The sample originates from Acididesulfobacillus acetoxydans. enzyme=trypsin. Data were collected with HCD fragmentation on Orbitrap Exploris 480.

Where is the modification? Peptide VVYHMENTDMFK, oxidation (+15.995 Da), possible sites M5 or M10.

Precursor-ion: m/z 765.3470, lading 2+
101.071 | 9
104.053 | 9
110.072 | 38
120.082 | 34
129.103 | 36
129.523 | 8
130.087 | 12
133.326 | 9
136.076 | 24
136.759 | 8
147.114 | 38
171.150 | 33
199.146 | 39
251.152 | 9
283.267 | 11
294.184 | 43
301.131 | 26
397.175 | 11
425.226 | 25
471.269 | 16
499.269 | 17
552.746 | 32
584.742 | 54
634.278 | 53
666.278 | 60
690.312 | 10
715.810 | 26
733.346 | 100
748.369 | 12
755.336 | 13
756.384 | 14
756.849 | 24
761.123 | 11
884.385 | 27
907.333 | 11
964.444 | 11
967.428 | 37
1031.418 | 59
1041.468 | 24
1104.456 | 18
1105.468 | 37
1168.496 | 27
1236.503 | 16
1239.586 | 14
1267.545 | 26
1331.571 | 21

Putting the modification on M5 matches y3 at 425.226, y7 at 884.385 and b9 at 1105.468; putting it on M10 does not. M5 is the modified position, so the peptide reads VVYHM[+15.9949]ENTDMFK.

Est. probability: 0.99
Fragment annotation: imm. M (104.05), imm. H (110.07), imm. F (120.08), y1-H2O (129.10), y1-NH3 (130.09), imm. Y (136.08), y1 (147.11), a2 (171.15), b2 (199.15), y2 (294.18), YH internal (301.13), y3 (425.23), b4 (499.27), y9-CH4SO²⁺ (552.75), y9²⁺ (584.74), y10-CH4SO²⁺ (634.28), y10²⁺ (666.28), y11²⁺ (715.81), parent-CH4SO²⁺ (733.35), y6 (755.34), y7 (884.39), y8-CH4SO (967.43), y8 (1031.42), b9-CH4SO (1041.47), b9 (1105.47), y9 (1168.50), b10 (1236.50), y10-CH4SO (1267.55), y10 (1331.57)